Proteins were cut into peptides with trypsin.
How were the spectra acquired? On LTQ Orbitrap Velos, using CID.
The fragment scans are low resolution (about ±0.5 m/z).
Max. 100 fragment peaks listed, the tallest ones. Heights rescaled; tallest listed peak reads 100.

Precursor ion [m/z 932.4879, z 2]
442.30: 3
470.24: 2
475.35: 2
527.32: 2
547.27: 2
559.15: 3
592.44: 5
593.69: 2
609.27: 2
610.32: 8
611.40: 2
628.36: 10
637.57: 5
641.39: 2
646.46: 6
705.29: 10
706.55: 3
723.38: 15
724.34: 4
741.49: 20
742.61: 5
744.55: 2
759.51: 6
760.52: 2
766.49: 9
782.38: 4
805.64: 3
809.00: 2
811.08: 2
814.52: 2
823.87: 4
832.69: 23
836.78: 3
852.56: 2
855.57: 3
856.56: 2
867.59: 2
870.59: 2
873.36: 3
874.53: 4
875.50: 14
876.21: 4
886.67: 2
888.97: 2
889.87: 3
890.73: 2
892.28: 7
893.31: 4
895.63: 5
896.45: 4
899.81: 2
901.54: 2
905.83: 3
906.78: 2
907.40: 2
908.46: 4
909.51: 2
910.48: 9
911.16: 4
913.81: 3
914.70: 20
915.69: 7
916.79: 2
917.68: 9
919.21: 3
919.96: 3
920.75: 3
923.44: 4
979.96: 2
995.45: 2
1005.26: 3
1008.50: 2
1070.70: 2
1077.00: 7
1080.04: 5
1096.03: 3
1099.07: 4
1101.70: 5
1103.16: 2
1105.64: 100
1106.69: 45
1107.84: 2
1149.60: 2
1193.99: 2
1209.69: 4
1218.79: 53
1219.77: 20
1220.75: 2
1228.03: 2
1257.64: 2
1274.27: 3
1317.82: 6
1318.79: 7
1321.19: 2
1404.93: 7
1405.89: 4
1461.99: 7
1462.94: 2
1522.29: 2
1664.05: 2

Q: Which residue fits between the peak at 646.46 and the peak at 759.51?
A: Difference 113.05, in line with leucine or isoleucine (L/I) (residue mass 113.08).

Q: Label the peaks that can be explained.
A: 637.57 is y5, 766.49 is y6, 895.63 is y7, 1105.64 is y9, 1218.79 is y10, 1317.82 is y11, 1404.93 is y12, 1461.99 is y13, 1664.05 is y15, 832.69 is y15(2+), 646.46 is b7, 759.51 is b8, 442.30 is b5-H2O, 628.36 is b7-H2O, 741.49 is b8-H2O, 1209.69 is b12-H2O, 742.61 is b8-H2O 13C, 760.52 is b8 13C, 1106.69 is y9 13C, 1219.77 is y10 13C, 1405.89 is y12 13C, 1462.94 is y13 13C

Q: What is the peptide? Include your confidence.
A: TVTTGSVLPLEEGYELR - 98%

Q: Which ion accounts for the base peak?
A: m/z: 1105.64 | Ion: y9 | Description: the last 9 residues (PLEEGYELR), charge 1+

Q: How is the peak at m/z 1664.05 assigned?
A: Assignment for m/z 1664.05: y15, i.e. the last 15 residues (TTGSVLPLEEGYELR), charge 1+.

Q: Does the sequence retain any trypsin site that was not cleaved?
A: No.